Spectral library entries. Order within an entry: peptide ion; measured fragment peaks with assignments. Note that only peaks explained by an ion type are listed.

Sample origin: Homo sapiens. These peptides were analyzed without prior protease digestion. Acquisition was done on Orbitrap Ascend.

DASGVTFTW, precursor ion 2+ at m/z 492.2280
120.081 43 immonium F
159.077 66 a2
159.092 37 immonium W
187.072 18 b2
205.097 71 y1
288.134 16 y2-H2O
306.145 100 y2
313.115 23 b4-H2O
350.171 16 int(TFT)
402.198 7 a5
412.182 9 b5-H2O
430.192 17 b5
435.201 14 y3-H2O
513.231 14 b6-H2O
531.242 11 b6
536.249 17 y4-H2O
660.298 20 b7-H2O
761.351 14 b8-H2O
Est. probability: 0.99